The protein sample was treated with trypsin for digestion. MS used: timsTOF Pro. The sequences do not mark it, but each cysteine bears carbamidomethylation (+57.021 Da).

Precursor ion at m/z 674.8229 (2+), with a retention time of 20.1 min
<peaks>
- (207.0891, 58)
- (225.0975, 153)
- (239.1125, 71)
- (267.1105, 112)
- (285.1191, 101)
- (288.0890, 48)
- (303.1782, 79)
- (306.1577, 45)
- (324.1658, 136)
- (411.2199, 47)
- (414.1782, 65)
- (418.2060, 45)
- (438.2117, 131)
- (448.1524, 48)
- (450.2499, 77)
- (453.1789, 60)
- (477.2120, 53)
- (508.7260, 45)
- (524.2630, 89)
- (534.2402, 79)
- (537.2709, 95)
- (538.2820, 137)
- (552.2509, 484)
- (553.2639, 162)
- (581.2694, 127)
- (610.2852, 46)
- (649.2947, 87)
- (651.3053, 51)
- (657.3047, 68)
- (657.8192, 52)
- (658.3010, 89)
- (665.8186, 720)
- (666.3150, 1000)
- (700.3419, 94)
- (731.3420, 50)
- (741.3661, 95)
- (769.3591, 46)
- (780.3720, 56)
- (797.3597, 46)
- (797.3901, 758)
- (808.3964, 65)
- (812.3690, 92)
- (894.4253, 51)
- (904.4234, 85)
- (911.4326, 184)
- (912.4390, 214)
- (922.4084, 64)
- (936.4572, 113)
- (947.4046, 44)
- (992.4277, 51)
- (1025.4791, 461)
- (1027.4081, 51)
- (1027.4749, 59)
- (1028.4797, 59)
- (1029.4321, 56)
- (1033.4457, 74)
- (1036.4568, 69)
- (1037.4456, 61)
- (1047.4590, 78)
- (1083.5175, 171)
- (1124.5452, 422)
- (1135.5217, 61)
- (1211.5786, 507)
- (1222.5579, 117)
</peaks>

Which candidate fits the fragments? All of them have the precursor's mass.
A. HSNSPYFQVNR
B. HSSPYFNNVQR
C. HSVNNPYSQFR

Answer: C (HSVNNPYSQFR).

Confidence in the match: firm
Peak identities:
b2-H2O 207.0891
b2 225.0975
b3-H2O 306.1577
b3 324.1658
b4 438.2117
y3 450.2499
b5-H2O 534.2402
y4 537.2709
b5 552.2509
b6 649.2947
p-H2O^2 665.8186
p-NH3^2 666.3150
y5 700.3419
y6-NH3 780.3720
y6 797.3901
b7 812.3690
y7 911.4326
y7 M+1 912.4390
y8 1025.4791
y9 1124.5452
y10 1211.5786